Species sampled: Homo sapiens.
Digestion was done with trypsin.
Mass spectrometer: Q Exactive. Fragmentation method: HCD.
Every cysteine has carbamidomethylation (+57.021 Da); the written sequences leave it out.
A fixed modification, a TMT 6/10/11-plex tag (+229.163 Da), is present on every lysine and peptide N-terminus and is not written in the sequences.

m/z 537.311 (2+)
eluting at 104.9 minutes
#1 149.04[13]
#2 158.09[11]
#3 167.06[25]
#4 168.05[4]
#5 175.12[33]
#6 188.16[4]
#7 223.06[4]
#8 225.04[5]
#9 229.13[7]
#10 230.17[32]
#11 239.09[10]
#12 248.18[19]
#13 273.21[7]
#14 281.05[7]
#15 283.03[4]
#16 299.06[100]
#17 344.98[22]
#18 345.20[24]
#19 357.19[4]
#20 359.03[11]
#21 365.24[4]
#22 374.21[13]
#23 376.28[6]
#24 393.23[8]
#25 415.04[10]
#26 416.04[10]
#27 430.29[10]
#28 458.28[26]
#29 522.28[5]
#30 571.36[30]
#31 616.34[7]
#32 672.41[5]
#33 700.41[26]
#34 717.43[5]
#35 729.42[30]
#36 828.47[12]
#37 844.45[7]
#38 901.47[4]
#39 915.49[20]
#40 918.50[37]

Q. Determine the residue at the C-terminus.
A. Arginine, symbol R.

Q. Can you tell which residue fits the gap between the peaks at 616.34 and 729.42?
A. The gap amounts to 113.08; the matching residue is leucine or isoleucine (L/I) at residue mass 113.08.

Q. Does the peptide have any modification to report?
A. No modification to report.

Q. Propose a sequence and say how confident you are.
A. DILEQAR [99%]

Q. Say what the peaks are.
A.
- y1-NH3, 158.09
- y1, 175.12
- y2-NH3, 229.13
- whole tag, 230.17
- b1, 345.20
- y3-NH3, 357.19
- y3, 374.21
- a2, 430.29
- b2, 458.28
- b3, 571.36
- y5, 616.34
- a4, 672.41
- b4, 700.41
- y6, 729.42
- b5, 828.47